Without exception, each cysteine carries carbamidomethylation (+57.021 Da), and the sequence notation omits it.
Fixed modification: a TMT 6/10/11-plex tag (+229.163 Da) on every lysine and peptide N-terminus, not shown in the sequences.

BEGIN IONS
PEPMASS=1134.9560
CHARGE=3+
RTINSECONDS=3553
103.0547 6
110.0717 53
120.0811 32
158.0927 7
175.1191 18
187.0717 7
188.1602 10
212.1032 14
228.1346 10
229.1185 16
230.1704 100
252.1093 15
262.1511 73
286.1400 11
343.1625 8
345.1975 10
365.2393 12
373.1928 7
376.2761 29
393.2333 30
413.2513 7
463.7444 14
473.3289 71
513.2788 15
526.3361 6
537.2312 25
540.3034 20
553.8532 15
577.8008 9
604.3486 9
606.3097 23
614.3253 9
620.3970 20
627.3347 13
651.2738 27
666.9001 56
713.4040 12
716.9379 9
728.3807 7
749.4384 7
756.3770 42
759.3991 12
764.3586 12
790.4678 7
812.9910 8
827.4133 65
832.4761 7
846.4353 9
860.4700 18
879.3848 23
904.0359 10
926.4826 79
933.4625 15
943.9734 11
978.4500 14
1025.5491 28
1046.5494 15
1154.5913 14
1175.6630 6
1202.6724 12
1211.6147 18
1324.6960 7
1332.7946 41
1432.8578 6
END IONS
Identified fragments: 376.2761 (y1) | 473.3289 (y2) | 620.3970 (y3) | 749.4384 (y4) | 553.8532 (y5^2) | 1332.7946 (y7) | 666.9001 (y7^2) | 393.2333 (b1) | 540.3034 (b2) | 627.3347 (b3) | 756.3770 (b4) | 827.4133 (b5) | 926.4826 (b6) | 1025.5491 (b7) | 1154.5913 (b8) | 1211.6147 (b9) | 1324.6960 (b10) | 365.2393 (a1) | 728.3807 (a4) | 187.0717 (internal EG) | 228.1346 (internal GGL) | 229.1185 (internal VE) | 286.1400 (internal VEG) | 343.1625 (internal DGGL) | 713.4040 (internal PEKE) | 860.4700 (internal PEKEF) | 120.0811 (immonium F) | 230.1704 (cleaved tag)
Possible peptides:
1. YFSEAVVEGLASDGGLFVPEKEFPK [99%]
Calculated mass: 3401.8367 Da
Matched intensity: 60%
Bonds covered: 16 of 24
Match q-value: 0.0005
Protein match: Threonine synthase-like 1 (Thnsl1, Q8BH55)
Position in protein: 250-274
Organism: Mus musculus
Measured neutral mass: 3401.846 Da

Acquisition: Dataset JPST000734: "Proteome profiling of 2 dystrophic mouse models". Source organism: Mus musculus. Conditions of this sample: strain: C57BL/6 background; material: tibialis anterior muscle; health: mixed: healthy and Duchenne muscular dystrophy models; time: 16 weeks of age; multiplexed genotypes: wild type, mdx, mdx52 (3 mice each); fraction: IEF fraction 34. Enzyme: trypsin. The mass spectrometer used was Q Exactive, with HCD as the fragmentation method.